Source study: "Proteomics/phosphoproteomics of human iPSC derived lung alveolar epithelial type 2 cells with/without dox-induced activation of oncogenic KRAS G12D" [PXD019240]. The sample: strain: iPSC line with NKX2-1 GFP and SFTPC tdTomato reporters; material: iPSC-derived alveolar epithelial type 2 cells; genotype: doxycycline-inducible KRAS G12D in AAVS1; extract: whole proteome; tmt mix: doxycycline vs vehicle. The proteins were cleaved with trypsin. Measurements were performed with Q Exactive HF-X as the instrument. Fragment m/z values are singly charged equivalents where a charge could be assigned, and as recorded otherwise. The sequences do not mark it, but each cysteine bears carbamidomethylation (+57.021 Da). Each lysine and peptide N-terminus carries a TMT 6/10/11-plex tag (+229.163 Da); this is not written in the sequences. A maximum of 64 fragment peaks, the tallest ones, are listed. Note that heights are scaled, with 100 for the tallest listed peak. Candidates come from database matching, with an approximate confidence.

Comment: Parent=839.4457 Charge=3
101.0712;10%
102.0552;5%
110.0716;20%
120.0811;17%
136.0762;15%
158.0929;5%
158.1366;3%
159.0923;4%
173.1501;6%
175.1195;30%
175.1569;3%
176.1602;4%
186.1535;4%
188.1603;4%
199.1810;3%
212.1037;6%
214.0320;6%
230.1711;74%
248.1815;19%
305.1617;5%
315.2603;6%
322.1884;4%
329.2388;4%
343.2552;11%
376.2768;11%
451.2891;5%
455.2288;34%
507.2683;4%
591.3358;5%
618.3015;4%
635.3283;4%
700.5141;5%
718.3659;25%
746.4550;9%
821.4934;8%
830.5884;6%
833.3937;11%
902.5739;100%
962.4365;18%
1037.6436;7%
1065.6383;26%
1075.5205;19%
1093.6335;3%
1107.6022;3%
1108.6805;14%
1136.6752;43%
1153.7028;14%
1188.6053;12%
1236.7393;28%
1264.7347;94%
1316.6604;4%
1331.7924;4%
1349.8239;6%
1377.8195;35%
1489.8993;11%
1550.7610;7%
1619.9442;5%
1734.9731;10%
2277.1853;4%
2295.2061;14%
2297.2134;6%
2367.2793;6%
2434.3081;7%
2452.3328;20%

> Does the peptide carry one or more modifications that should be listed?
Yes, the peptide has oxidation on M12.

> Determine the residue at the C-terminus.
Arginine, symbol R.

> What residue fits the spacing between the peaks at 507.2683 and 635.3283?
For a gap of 128.0600, the match is glutamine (Q), with residue mass 128.0586.

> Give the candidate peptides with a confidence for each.
  IKSDYAQLLEDM[+15.9949]QNAFR [very high]

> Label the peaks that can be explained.
imm(Q) = 101.0712, imm(E) = 102.0552, imm(F) = 120.0811, imm(Y) = 136.0762, y1-NH3 = 158.0929, y1 = 175.1195, cleaved tag = 230.1711, y2-NH3 = 305.1617, a1 = 315.2603, y2 = 322.1884, b1 = 343.2552, y4 = 507.2683, y5-NH3 = 618.3015, y5 = 635.3283, b2 = 700.5141, y6-CH4SO = 718.3659, y7-CH4SO = 833.3937, b4 = 902.5739, y8-CH4SO = 962.4365, a5 = 1037.6436, b5 = 1065.6383, y9-CH4SO = 1075.5205, a6 = 1108.6805, b6 = 1136.6752, y10-CH4SO = 1188.6053, a7 = 1236.7393, b7 = 1264.7347, y11-CH4SO = 1316.6604, a8 = 1349.8239, b8 = 1377.8195, y13-CH4SO = 1550.7610, b10 = 1619.9442, b11 = 1734.9731

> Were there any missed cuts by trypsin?
Missed sites: 1, after K2.

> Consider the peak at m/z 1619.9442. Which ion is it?
The identity of the m/z 1619.9442 peak is b10: the first 10 residues (IKSDYAQLLE), charge 1+.

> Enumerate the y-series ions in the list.
y1, y2, y4 and y5.